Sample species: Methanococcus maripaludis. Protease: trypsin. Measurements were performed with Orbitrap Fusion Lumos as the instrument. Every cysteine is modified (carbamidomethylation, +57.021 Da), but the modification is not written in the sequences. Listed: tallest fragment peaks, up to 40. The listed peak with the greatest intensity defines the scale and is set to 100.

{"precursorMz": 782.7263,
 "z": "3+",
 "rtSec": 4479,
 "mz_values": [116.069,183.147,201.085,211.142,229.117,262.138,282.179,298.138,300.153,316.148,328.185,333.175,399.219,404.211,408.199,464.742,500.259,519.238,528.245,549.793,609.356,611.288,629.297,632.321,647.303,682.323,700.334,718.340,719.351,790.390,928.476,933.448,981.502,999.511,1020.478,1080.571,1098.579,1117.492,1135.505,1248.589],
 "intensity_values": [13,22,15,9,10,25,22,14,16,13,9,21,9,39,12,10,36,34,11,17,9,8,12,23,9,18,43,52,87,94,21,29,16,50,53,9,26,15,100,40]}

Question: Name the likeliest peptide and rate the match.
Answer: EAVVM(ox)TAPIAVLDSE(me)ASLDAADK
Probability correct: 90%
Competing matches: none found

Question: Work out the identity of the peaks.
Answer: y11 = 1135.505; y8 = 790.390; y7 = 719.351; y10 = 1020.478; b7 = 718.340; b10 = 999.511; b7-H2O = 700.334; y12 = 1248.589; y4 = 404.211; y5 = 519.238; y9 = 933.448; b11 = 1098.579; y2 = 262.138; y6 = 632.321; int API = 282.179; int PI-CO = 183.147; b9 = 928.476; y3 = 333.175; b3 = 300.153; b10-H2O = 981.502; b2 = 201.085; y11-H2O = 1117.492; y3-NH3 = 316.148; b6-H2O = 629.297; b5-H2O = 528.245; int LD = 229.117; int VLD = 328.185; b6 = 647.303; int PIAVLD = 609.356; int PI = 211.142; b4 = 399.219; b11-H2O = 1080.571

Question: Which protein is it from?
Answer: S-layer protein (TIGR01564 family) (HNP95_001209, A0A7J9PWD1), residues 479 to 501; the same sequence is also encoded elsewhere (other genes: 10).